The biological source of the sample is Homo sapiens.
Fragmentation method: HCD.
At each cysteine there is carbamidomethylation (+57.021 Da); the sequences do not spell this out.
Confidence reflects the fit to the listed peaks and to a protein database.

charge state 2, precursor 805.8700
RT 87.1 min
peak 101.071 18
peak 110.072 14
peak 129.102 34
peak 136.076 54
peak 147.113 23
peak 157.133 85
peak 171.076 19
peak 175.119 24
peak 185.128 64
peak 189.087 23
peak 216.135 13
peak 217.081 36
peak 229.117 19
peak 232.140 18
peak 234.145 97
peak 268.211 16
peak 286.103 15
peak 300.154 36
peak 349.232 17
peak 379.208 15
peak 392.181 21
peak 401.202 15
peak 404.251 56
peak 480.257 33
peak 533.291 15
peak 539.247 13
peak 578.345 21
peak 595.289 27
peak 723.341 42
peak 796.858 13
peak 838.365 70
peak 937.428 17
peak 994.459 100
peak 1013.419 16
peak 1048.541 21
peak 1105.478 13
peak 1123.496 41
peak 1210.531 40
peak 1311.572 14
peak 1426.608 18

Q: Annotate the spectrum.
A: 101.07 = imm(Q), 157.13 = a2, 171.08 = int TS-H2O, 175.12 = y1, 185.13 = b2, 189.09 = int TS, 217.08 = int DT, 229.12 = int LD, 232.14 = y2, 300.15 = b3, 379.21 = y3, 401.20 = b4, 480.26 = y4, 595.29 = y5, 723.34 = y6, 796.86 = prec-H2O++, 838.37 = y7, 937.43 = y8, 994.46 = y9, 1105.48 = y10-H2O, 1123.50 = y10, 1210.53 = y11, 1311.57 = y12, 1426.61 = y13

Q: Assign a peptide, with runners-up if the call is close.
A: ALDTSEGVN(deam)QDTFGR
Chance of being right: 98%
Competing matches: none

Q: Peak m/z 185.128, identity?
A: The peak at m/z 185.128 belongs to b2, i.e. the first 2 residues (AL), charge 1+.